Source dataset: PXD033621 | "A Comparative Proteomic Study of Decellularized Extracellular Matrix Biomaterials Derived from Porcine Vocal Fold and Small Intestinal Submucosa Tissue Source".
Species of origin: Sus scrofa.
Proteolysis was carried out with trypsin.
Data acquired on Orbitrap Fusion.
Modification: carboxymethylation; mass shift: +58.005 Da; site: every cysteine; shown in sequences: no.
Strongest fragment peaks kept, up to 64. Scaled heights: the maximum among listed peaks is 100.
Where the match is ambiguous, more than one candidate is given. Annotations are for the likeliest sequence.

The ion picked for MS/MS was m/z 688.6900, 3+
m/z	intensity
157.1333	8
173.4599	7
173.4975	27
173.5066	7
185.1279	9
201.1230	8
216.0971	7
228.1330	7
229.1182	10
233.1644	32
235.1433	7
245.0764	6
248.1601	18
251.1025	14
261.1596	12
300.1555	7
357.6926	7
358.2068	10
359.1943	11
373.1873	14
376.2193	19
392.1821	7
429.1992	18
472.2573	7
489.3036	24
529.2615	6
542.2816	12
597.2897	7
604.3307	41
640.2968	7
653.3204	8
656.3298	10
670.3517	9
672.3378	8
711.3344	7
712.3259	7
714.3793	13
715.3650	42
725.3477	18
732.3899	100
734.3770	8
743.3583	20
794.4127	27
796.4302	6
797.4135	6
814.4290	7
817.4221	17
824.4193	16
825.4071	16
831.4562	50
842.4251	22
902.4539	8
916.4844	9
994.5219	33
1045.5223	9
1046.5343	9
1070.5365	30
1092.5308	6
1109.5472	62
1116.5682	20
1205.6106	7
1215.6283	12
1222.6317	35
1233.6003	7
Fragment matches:
248.16  y2 +TK
376.22  y3 +Q
489.30  y4 +I
604.33  y5 +D
732.39  y6 +Q
831.46  y7 +V
994.52  y8 +Y
1109.55  y9 +D
1222.63  y10 +I
185.13  b2 +LA
300.16  b3 +D
429.20  b4 +E
542.28  b5 +I
656.33  b6 +N
743.36  b7 +S
842.43  b8 +V
1070.54  b10 +ID
1233.60  b11 +Y
358.21  y3-18
359.19  y3-17
714.38  y6-18
715.37  y6-17
357.69  y6-18^2
814.43  y7-17
1092.53  y9-17
1205.61  y10-17
725.35  b7-18
824.42  b8-18
825.41  b8-17
157.13  a2
201.12  internal-ID-28
228.13  internal-IN
229.12  internal-ID
245.08  internal-DE
392.18  internal-IDY
Assignment: LADEINSVIDYVQDIQTK, confident
PTMs: none | Elemental formula: C90H146N22O33 | Precursor mass error: +2.9 ppm | Bond coverage: 15 of 17 | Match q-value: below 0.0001 | Precursor neutral mass: 2063.048 Da | Order taken from the database: L1-A2, T17-K18